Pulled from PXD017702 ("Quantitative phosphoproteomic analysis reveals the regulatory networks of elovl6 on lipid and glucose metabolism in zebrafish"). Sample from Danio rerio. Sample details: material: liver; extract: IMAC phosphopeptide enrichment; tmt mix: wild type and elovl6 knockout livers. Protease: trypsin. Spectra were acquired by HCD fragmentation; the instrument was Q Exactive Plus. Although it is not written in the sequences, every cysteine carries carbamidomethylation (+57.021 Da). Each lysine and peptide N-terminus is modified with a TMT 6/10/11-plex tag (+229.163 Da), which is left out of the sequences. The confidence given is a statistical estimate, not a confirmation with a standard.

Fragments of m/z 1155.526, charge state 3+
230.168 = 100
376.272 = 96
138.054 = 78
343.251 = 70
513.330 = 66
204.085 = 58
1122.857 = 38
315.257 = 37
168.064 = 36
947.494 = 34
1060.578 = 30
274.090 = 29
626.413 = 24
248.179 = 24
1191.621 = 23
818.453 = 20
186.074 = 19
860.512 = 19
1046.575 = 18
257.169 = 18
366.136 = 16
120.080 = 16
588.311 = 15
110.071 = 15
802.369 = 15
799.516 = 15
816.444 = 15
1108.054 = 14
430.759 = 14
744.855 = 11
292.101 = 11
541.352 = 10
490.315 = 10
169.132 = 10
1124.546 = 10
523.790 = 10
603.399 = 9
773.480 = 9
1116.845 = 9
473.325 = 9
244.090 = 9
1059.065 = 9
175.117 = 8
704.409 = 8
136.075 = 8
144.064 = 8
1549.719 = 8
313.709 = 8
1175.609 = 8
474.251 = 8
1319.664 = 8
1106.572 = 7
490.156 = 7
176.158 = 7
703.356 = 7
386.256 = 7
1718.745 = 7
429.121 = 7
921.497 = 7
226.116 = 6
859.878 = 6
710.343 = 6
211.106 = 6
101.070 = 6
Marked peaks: 101.070 [Q immonium], 110.071 [H immonium], 120.080 [F immonium], 136.075 [Y immonium], 230.168 [cleaved tag], 244.090 [internal-NE], 257.169 [y2^2], 313.709 [y3^2], 315.257 [a1], 343.251 [b1], 376.272 [y1], 430.759 [y5^2], 490.156 [internal-MQDD], 513.330 [y2], 523.790 [y7^2], 541.352 [b3], 588.311 [y8^2], 626.413 [y3], 704.409 [b4], 710.343 [y10^2], 744.855 [y11-H3PO4^2], 773.480 [y4], 802.369 [y12-H3PO4^2], 818.453 [b5], 859.878 [y13-H3PO4^2], 860.512 [y5], 947.494 [b6], 1046.575 [y7], 1060.578 [b7], 1122.857 [prec-H3PO4^3], 1175.609 [y8], 1191.621 [b8], 1319.664 [b9], 1549.719 [b11], 1718.745 [y13-H3PO4]
Leading candidate: IPTYNELMQDDVDDS[Phospho]EDEGESFLHK, 0.99
Formula: C140[13C]8H225N32[15N]2O57PS
Calculated mass: 3463.5420 Da
Matched intensity: 64%
Backbone bonds with an ion: 17 of 24
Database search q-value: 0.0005
Protein: Protein KRI1 homolog (kri1, Q6DRJ4)
Protein positions: 249-273
Taxon: Danio rerio
Neutral mass: 3463.556 Da